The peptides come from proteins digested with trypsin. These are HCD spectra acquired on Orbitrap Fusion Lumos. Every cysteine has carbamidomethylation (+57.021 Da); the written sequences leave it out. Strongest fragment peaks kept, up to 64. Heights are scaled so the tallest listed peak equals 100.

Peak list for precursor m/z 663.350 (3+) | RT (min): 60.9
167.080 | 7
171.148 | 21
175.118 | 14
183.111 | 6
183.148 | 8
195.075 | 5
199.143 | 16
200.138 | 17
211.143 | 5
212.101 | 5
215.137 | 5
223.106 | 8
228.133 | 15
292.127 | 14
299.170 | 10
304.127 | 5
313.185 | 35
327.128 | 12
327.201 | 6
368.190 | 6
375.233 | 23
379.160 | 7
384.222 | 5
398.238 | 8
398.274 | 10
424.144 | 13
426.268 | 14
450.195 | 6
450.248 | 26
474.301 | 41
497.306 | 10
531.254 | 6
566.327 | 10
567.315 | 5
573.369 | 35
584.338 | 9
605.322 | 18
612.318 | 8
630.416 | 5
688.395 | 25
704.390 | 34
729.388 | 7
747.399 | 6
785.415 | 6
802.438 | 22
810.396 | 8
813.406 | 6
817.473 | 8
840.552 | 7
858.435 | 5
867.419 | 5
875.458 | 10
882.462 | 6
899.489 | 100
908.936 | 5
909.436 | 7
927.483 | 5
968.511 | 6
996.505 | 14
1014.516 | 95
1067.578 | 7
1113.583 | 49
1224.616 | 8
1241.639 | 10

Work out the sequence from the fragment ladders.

Given a precursor m/z of 663.350 and a charge of 3+, the neutral mass equals 1987.028 Da.

y ions, from the C-terminus, starting at water plus a proton (19.018):
y1 175.118: +156.100 = R
y3 375.233: +200.115 = a gap that may be L/I + S, or T + V (this step gives no order)
y4 474.301: +99.068 = V
y5 573.369: +99.068 = V
y6 688.395: +115.026 = D
y7 802.438: +114.043 = N
y8 899.489: +97.051 = P
y9 1014.516: +115.027 = perhaps D
y10 1113.583: +99.067 = V
y11 1241.639: +128.056 = Q
Remaining mass between the last y ion and MH+: 746.40 = a gap that this step does not resolve

The b ladder begins at 1.007 (a proton) and is read from the N-terminus:
b2 199.143: +198.136 = perhaps V + V
b3 313.185: +114.042 = N
b4 426.268: +113.083 = L/I
b5 497.306: +71.038 = A
b6 584.338: +87.032 = S
b7 747.399: +163.061 = Y
b8 875.458: +128.059 = Q

The steps fix {198.136}NLASYQV{115.027}PNDVV{200.115}R, where a mass stands for residues that they leave open. L = Leu or Ile.

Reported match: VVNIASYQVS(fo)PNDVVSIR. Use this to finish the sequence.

VV weighs 198.137, for the gap of 198.136.
S(fo) weighs 115.027, for the gap of 115.027.
SI weighs 200.116, for the gap of 200.115.
Peptide mass: 1987.037 Da (calculated).

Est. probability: 90%
Ion assignments:
m/z 171.148: a2
m/z 175.118: y1
m/z 199.143: b2
m/z 200.138: int(NI-CO)
m/z 212.101: int(PN)
m/z 228.133: int(NI)
m/z 292.127: int(YQ)
m/z 299.170: int(NIA)
m/z 313.185: b3
m/z 327.128: int(S(fo)PN)
m/z 327.201: int(VNI)
m/z 375.233: y3
m/z 379.160: int(SYQ)
m/z 398.238: int(VNIA)
m/z 398.274: a4
m/z 426.268: b4
m/z 450.195: int(ASYQ)
m/z 450.248: y8++
m/z 474.301: y4
m/z 497.306: b5
m/z 566.327: b6-H2O
m/z 567.315: b6-NH3
m/z 573.369: y5
m/z 584.338: b6
m/z 612.318: y11-H2O++
m/z 688.395: y6
m/z 729.388: b7-H2O
m/z 747.399: b7
m/z 785.415: y7-NH3
m/z 802.438: y7
m/z 858.435: b8-NH3
m/z 875.458: b8
m/z 882.462: y8-NH3
m/z 899.489: y8
m/z 996.505: y9-H2O
m/z 1014.516: y9
m/z 1113.583: y10
m/z 1224.616: y11-NH3
m/z 1241.639: y11